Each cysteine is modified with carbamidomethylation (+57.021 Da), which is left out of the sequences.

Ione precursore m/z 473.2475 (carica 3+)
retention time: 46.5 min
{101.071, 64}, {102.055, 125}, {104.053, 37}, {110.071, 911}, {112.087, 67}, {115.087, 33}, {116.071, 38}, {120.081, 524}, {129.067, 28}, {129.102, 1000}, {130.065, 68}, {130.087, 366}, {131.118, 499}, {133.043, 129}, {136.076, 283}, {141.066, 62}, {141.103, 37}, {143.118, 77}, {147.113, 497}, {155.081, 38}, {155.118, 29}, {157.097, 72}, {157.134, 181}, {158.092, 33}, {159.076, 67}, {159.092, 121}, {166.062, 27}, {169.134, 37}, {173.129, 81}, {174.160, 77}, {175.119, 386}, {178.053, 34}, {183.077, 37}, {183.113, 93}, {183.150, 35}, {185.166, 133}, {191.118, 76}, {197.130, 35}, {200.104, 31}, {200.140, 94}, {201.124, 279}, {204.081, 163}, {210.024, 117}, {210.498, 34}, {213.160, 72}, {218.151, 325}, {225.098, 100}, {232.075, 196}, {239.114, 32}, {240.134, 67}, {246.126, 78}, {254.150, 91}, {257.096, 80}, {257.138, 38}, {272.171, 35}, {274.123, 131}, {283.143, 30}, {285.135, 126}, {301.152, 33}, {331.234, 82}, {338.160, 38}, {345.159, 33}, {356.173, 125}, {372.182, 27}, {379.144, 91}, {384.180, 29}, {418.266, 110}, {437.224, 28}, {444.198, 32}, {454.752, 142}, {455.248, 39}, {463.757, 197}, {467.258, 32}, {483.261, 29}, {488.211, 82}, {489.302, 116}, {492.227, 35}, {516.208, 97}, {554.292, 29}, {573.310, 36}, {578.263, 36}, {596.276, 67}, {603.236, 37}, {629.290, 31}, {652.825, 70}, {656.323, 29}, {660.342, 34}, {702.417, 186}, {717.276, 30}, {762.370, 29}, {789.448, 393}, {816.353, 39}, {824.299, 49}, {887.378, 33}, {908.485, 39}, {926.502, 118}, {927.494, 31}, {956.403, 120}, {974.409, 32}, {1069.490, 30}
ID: LCAFHSGGVASLAK (prob. 99%)
PTMs: only the fixed ones
Molecular formula: C62H100N18O18S
Bonds covered: 11 of 13
Taxon: Toxoplasma gondii
Precursor neutral mass: 1416.721 Da
Order not shown by the fragments: G7-V9
Annotated peaks:
ion	m/z
Imm-H	110.071
Imm-F	120.081
y1-H2O	129.102
y1-NH3	130.087
Imm-C(cam)	133.043
internal AS-H2O	141.066
y1	147.113
internal GV	157.097
internal AS	159.076
y2-H2O	200.140
y2-NH3	201.124
internal CA-CO	204.081
y2	218.151
internal HS	225.098
internal CA	232.075
a2	246.126
internal FH-CO	257.138
b2	274.123
internal FH	285.135
internal SGGV	301.152
y3	331.234
b3	345.159
internal AFH	356.173
internal CAF	379.144
y4	418.266
y10-H2O++	454.752
y10-NH3++	455.248
y10++	463.757
y5	489.302
b4	492.227
b5	629.290
y13++	652.825
y8	702.417
y9	789.448
y10	926.502
b11-H2O	1069.490

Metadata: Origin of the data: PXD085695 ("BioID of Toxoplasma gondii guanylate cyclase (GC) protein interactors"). Taxonomy: Toxoplasma gondii RH. Conditions of this sample: strain: RH; material: tachyzoites (purified from human foreskin fibroblasts); treatment: biotin 160 µM; time: 18 h; medium: D10 medium on human foreskin fibroblasts; extract: streptavidin pull-down of biotinylated proteins, on-bead trypsin digest. Cleaved with trypsin. The spectra were recorded on Q Exactive.